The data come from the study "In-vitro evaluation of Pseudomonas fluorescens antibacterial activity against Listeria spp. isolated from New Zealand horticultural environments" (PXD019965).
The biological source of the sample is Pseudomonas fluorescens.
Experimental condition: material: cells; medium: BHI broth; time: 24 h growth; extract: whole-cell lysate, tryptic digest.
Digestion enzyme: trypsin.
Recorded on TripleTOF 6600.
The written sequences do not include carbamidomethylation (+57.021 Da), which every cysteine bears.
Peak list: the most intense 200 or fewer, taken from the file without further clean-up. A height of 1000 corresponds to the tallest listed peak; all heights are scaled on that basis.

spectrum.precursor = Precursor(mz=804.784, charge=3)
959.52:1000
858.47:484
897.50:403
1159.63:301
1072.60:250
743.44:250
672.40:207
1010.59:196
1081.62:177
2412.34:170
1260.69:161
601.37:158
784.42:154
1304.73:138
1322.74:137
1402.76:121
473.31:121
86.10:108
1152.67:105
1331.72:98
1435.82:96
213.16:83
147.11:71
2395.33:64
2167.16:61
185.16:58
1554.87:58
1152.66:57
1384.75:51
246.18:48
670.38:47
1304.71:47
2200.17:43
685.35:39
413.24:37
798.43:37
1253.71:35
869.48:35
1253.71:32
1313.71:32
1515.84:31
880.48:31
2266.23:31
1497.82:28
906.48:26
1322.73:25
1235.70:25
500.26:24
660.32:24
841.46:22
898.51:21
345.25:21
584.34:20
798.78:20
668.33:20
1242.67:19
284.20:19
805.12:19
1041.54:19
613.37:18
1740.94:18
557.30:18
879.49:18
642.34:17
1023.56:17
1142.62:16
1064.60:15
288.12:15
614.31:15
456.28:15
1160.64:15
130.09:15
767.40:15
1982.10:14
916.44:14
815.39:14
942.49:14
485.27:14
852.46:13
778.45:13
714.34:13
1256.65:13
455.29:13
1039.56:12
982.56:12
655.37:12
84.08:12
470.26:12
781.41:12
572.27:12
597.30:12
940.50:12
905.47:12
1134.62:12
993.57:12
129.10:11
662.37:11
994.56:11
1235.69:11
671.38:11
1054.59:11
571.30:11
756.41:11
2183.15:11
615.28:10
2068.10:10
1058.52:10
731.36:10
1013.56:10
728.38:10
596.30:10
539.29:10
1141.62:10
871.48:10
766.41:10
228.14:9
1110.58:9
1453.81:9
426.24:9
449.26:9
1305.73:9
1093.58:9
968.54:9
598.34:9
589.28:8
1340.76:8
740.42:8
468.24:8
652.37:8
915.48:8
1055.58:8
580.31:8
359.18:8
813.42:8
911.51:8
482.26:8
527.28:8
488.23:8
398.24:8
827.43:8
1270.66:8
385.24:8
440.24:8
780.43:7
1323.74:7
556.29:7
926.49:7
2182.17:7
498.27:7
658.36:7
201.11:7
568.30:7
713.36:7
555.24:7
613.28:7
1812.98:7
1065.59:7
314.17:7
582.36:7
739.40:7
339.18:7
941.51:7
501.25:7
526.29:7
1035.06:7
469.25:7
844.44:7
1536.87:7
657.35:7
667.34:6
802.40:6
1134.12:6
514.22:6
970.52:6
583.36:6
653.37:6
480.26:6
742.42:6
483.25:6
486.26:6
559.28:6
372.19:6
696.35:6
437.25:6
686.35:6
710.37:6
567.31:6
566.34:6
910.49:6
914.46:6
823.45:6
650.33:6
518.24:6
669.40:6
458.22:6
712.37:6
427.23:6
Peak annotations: imm. L/I (86.10), y1-H2O (129.10), y1-NH3 (130.09), y1 (147.11), a2 (185.16), b2 (213.16), y2 (246.18), b3 (284.20), int. AES (288.12), int. LAE (314.17), y3 (345.25), a4 (385.24), int. GLNI (398.24), b4 (413.24), int. AQQV (427.23), y4-NH3 (456.28), y4 (473.31), y9^2 (480.26), b5-H2O (482.26), b6-H2O (539.29), b6 (557.30), y11^2 (580.31), y5-NH3 (584.34), y5 (601.37), b7-H2O (652.37), b7-H2O 13C (653.37), y6-NH3 (655.37), y13-H2O^2 (657.35), b7 (670.38), b7 13C (671.38), y6 (672.40), y7 (743.44), b8-H2O (766.41), b8-NH3 (767.40), b8 (784.42), precursor-H2O^3 (798.78), y8 (858.47), b9-H2O (879.49), b9-NH3 (880.48), b9 (897.50), b9 13C (898.51), y9-NH3 (942.49), y9 (959.52), b10-NH3 (993.57), b10-NH3 13C (994.56), b10 (1010.59), y10-H2O (1054.59), y10-H2O 13C (1055.58), b11-NH3 (1064.60), y10 (1072.60), b11 (1081.62), y11-H2O (1141.62), b12 (1152.67), y11 (1159.63), y11 13C (1160.64), b13-H2O (1235.70), y12-H2O (1242.67), b13 (1253.71), y12 (1260.69), y13-H2O (1313.71), b14-H2O (1322.73), b14-H2O 13C (1323.74), y13 (1331.72), b14 (1340.76), y14-H2O (1384.75), y14 (1402.76), b15-H2O (1435.82), b15 (1453.81), y15-H2O (1497.82), y15 (1515.84), b16-H2O (1536.87), b16 (1554.87), b18 (1740.94), y20-H2O (1982.10), b21 (2068.10), b22 (2167.16), y22-H2O (2182.17), y22 (2200.17), b23 (2266.23), precursor (2412.34)
What it could be:
  VLAESGLNIIAATSLTDAAQQVVK - firm
Molecular formula: C105H182N28O36; Theoretical neutral mass: 2411.3272 Da; Intensity explained: 78%; Backbone bonds with an ion: 21 of 23; Order taken from the database: V1-L2, S5-G6